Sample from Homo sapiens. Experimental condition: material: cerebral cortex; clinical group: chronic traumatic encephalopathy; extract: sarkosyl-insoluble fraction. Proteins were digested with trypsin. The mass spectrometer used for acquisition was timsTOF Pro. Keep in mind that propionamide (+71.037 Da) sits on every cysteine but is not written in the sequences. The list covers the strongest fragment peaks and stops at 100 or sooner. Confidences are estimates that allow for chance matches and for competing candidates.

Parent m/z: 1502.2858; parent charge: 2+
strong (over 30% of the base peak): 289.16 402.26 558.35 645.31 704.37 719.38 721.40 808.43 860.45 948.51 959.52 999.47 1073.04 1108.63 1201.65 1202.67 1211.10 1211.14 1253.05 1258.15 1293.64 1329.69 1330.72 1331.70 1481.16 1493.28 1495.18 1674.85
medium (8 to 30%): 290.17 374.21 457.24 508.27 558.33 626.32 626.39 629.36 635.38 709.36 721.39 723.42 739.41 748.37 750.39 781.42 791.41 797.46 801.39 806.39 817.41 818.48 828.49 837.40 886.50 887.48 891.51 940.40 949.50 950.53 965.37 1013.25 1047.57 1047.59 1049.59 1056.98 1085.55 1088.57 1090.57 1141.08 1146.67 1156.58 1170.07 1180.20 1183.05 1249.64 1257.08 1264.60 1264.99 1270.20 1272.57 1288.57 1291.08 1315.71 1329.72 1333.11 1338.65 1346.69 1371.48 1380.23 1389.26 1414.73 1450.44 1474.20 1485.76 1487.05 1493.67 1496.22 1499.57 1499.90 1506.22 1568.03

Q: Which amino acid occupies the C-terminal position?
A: It is arginine (R).

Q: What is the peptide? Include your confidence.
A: LMEPIYLVEIQCPEQVVGGIYGVLNR
Certainty: 0.99

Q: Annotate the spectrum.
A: 289.16 [y2], 558.33 [y5], 721.40 [y6], 891.51 [y8], 948.51 [y9], 1047.59 [y10], 1146.67 [y11], 1674.85 [y15], 1315.71 [y23²⁺], 1380.23 [y24²⁺], 860.45 [b7], 959.52 [b8], 1088.57 [b9], 1201.65 [b10], 1329.72 [b11], 704.37 [y6-NH3], 949.50 [y17-H2O²⁺], 1258.15 [y22-H2O²⁺], 1485.76 [b12-H2O], 1493.28 [parent-H2O²⁺]

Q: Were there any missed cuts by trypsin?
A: No site was missed.

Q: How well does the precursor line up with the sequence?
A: Calculated m/z 1502.2877 implies an error of -1.3 ppm.

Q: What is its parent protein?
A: Elongation factor 2 (EEF2, P13639), residues 740 to 765.